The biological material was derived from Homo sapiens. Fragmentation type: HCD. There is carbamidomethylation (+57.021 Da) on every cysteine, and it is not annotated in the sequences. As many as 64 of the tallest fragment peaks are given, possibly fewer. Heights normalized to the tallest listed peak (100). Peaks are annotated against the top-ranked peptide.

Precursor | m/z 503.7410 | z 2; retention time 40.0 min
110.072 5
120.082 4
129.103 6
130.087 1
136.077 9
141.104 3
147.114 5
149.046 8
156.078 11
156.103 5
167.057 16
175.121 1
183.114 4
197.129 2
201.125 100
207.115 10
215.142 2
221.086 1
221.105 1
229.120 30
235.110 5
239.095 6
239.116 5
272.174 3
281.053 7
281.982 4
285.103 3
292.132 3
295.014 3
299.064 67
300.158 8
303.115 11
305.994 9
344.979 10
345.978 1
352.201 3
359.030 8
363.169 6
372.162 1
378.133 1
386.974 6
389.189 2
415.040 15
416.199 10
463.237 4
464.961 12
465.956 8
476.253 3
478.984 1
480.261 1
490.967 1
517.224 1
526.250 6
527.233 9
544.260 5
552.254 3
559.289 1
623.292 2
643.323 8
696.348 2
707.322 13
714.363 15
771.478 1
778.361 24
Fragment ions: y1 +H at 156.078, y2 +M(+15.99) at 303.115, y3 +L at 416.199, y4 +Q at 544.260, y5 +Y at 707.322, y6 +A at 778.361, b2 +DI at 229.120, b3 +A at 300.158, y2-CH4SO at 239.116, y2-H2O at 285.103, y3-CH4SO at 352.201, y4-CH4SO at 480.261, y4-H2O at 526.250, y4-NH3 at 527.233, y5-CH4SO at 643.323, y6-CH4SO at 714.363, a2 at 201.125, int. AY-CO at 207.115, int. AY at 235.110, int. YQ at 292.132, int. AYQ at 363.169, int. QLM(+15.99) at 389.189, int. IAYQ at 476.253, int. YQLM(+15.99) at 552.254, H immonium at 110.072, Y immonium at 136.077
Top candidate: DIAYQLM(+15.99)H
ID confidence: very high, 99%
Alternative assignments: nothing close
Modified residues: oxidation on M7
Theoretical neutral mass: 1005.4590 Da
Precursor mass error: +8.4 ppm
Backbone bonds with an ion: 6 of 7
Source protein: Alkaline phosphatase, tissue-nonspecific isozyme (ALPL, P05186)
Species: Homo sapiens